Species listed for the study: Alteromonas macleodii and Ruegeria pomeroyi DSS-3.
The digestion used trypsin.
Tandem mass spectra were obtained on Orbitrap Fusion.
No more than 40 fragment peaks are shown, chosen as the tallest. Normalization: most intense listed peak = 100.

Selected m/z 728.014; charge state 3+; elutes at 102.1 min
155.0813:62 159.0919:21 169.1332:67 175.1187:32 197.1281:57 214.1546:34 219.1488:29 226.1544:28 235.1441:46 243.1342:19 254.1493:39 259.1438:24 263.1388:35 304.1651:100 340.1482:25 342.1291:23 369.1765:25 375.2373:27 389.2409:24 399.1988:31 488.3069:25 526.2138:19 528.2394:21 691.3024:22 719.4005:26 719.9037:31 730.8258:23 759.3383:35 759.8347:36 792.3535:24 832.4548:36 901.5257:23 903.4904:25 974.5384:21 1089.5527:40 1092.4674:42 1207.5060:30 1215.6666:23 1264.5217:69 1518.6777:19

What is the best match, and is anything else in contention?
VGFVYVGPVGDGGWTYEHDK (very high, 99%)

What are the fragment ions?
399.1988 = y3; 528.2394 = y4; 691.3024 = y5; 792.3535 = y6; 1092.4674 = y9; 1207.5060 = y10; 1264.5217 = y11; 730.8258 = y13^2+; 759.3383 = y14^2+; 304.1651 = b3; 254.1493 = internal VGP; 369.1765 = internal PVGD; 159.0919 = Imm-W; 759.8347 = y14^2+ isotope